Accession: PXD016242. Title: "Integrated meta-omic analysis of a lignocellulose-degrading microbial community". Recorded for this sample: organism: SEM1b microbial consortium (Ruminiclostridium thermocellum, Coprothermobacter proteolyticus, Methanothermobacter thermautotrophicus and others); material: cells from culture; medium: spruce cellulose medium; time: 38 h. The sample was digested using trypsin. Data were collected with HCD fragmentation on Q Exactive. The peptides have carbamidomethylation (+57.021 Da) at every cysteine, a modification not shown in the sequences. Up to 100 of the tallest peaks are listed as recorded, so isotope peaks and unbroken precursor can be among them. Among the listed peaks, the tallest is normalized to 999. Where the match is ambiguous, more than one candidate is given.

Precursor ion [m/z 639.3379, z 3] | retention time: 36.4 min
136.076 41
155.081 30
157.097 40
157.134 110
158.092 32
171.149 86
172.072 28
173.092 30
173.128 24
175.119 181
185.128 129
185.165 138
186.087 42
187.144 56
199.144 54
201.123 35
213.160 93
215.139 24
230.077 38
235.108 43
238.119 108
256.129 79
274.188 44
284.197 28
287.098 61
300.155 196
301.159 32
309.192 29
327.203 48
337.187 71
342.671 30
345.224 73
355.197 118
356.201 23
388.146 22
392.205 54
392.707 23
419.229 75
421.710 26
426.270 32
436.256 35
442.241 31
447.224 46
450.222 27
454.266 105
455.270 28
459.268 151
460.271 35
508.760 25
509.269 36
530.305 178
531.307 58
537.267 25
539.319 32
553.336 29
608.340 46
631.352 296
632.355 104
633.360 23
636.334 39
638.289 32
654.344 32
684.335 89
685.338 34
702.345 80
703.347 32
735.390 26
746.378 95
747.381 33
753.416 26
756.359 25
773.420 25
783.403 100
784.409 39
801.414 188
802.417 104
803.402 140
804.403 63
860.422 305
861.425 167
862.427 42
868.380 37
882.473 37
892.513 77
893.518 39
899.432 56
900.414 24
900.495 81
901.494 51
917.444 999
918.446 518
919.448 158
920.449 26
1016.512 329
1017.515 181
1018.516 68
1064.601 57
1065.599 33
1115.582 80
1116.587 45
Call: LADFPGTVVVGGGDTANAVR (confident, 99%)
Molecular formula: C83H134N24O28
Calculated mass: 1914.9799 Da
Source protein: Phosphoglycerate kinase (pgk, B5Y8I0)
Taxon: Coprothermobacter proteolyticus
Neutral mass: 1914.992 Da
Peptide ends: one end was not made by the enzyme
Stretches of unproven order: L1-A2, P5-T7
Peak identities:
| m/z | ion |
|---|---|
| 917.444 | y10 |
| 918.446 | y10 M+1 |
| 1016.512 | y11 |
| 860.422 | y9 |
| 631.352 | y6 |
| 300.155 | b3 |
| 801.414 | b8 |
| 1017.515 | y11 M+1 |
| 175.119 | y1 |
| 530.305 | y5 |
| 861.425 | y9 M+1 |
| 919.448 | y10 M+2 |
| 459.268 | y4 |
| 803.402 | y8 |
| 185.128 | b2 |
| 355.197 | int PGTV |
| 157.134 | a2 |
| 238.119 | int PGT-H2O |
| 454.266 | int PGTVV |
| 632.355 | y6 M+1 |
| 802.417 | b8 M+1 |
| 783.403 | b8-H2O |
| 746.378 | y7 |
| 684.335 | b7-H2O |
| 171.149 | int VV-CO |
| 1115.582 | y12 |
| 702.345 | b7 |
| 256.129 | int PGT |
| 419.229 | a4 |
| 345.224 | y3 |
| 1018.516 | y11 M+2 |
| 804.403 | y8 M+1 |
| 287.098 | int GGGD |
| 531.307 | y5 M+1 |
| 899.432 | y10-H2O |
| 199.144 | int VV |
| 447.224 | b4 |
| 1116.587 | y12 M+1 |
| 274.188 | y2 |
| 862.427 | y9 M+2 |
| 186.087 | int AN |
| 157.097 | int VG |
| 784.409 | b8-H2O M+1 |
| 230.077 | int GGD |
| 882.473 | b9-H2O |
| 201.123 | int TV |
| 460.271 | y4 M+1 |
| 685.338 | b7-H2O M+1 |
| 747.381 | y7 M+1 |
| 703.347 | b7 M+1 |
| 158.092 | y1-NH3 |
| 301.159 | b3 M+1 |
| 442.241 | y4-NH3 |
| 173.092 | int TA |
| 155.081 | int PG |
| 553.336 | int PGTVVV |
| 455.270 | int PGTVV M+1 |
| 172.072 | int GGG |
| 450.222 | y10-H2O 2+ |
| 735.390 | y16 2+ |
| 421.710 | y9-H2O 2+ |
| 920.449 | y10 M+3 |
| 508.760 | y11 2+ |
| 773.420 | a8 |
| 173.128 | int TV-CO |
| 900.414 | y10-NH3 |
| 633.360 | y6 M+2 |
| 356.201 | int PGTV M+1 |